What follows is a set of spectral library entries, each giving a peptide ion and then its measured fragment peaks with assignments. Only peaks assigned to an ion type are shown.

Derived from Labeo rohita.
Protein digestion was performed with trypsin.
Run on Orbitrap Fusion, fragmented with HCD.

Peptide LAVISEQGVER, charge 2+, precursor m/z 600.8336
- 157.132[33] (a2)
- 175.118[21] (y1)
- 185.127[57] (b2)
- 284.195[38] (b3)
- 304.161[8] (y2)
- 460.245[18] (y4)
- 588.305[18] (y5)
- 717.346[19] (y6)
- 804.378[100] (y7)
- 917.461[57] (y8)
- 1016.527[27] (y9)
- 1087.556[10] (y10)
Confidence: 99%

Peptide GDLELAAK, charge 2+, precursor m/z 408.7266
- 102.054[10] (imm E)
- 129.101[93] (y1-H2O)
- 130.085[42] (y1-NH3)
- 145.059[22] (a2)
- 147.111[100] (y1)
- 173.054[23] (b2)
- 200.138[20] (y2-H2O)
- 201.122[45] (y2-NH3)
- 218.148[61] (y2)
- 258.142[10] (a3)
- 286.136[8] (b3)
- 289.185[54] (y3)
- 296.158[13] (internal ELA-H2O)
- 314.168[16] (internal ELA)
- 356.215[10] (internal LEL)
- 358.158[10] (internal DLE)
- 402.268[65] (y4)
- 513.300[23] (y5-H2O)
- 531.309[73] (y5)
- 644.392[30] (y6)
Confidence: 99%

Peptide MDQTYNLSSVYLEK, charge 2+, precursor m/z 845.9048
- 101.070[31] (imm Q)
- 102.054[11] (imm E)
- 104.052[23] (imm M)
- 129.101[68] (y1-H2O)
- 130.085[17] (y1-NH3)
- 136.074[69] (imm Y)
- 147.112[40] (y1)
- 219.077[18] (a2)
- 247.071[30] (b2)
- 258.143[27] (y2-H2O)
- 276.154[27] (y2)
- 375.130[55] (b3)
- 389.235[31] (y3)
- 458.167[28] (b4-H2O)
- 476.170[20] (b4)
- 552.298[48] (y4)
- 651.361[17] (y5)
- 738.391[28] (y6)
- 825.428[75] (y7)
- 938.511[46] (y8)
- 1052.549[100] (y9)
- 1215.611[83] (y10)
- 1316.655[30] (y11)
- 1317.655[42] (y11 iso1)
Confidence: 99%